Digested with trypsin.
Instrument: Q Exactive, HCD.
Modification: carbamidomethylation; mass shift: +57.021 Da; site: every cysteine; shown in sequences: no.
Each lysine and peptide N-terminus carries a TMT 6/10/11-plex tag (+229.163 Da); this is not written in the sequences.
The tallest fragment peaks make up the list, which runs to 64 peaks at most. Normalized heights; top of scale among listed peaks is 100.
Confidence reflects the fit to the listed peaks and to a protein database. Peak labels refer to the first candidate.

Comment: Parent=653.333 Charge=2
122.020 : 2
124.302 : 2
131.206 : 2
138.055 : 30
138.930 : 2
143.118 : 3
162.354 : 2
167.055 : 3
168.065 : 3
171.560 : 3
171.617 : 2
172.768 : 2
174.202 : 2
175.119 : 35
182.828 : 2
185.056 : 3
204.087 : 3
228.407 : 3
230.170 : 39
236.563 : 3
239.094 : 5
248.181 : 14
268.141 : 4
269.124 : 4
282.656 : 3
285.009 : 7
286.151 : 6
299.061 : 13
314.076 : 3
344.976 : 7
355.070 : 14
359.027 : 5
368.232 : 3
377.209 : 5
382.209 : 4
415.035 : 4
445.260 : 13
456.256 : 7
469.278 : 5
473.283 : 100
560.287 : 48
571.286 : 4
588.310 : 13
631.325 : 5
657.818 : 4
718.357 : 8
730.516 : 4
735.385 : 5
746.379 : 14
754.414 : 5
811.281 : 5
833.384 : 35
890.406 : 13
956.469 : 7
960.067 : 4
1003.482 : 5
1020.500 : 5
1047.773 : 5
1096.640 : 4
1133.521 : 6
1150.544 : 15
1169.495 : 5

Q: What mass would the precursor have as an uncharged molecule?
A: It is 1304.651 Da, since (m/z − 1.00728) × 2 gives that value.

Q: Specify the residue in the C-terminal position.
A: Arginine, written R.

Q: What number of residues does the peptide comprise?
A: 10 residues.

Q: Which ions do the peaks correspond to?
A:
m/z 175.119: y_1 +R
m/z 473.283: y_4 +GLQ
m/z 588.310: y_5 +D
m/z 746.379: y_7 +AS
m/z 445.260: b_2 +SQ
m/z 560.287: b_3 +D
m/z 631.325: b_4 +A
m/z 718.357: b_5 +S
m/z 833.384: b_6 +D
m/z 890.406: b_7 +G
m/z 1003.482: b_8 +L
m/z 286.151: y_2-17
m/z 456.256: y_4-17
m/z 571.286: y_5-17
m/z 230.170: cleaved tag

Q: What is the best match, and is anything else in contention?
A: SQDASDGLQR (confidence 0.99)

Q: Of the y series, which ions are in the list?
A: y1, y4, y5 and y7.

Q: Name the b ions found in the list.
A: b2, b3, b4, b5, b6, b7 and b8.

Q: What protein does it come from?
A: Endothelial protein C receptor (PROCR, Q9UNN8), residues 18 to 27.

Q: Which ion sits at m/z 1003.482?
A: The peak at m/z 1003.482 is the ion b_8, which here means the first 8 residues (SQDASDGL), charge 1+.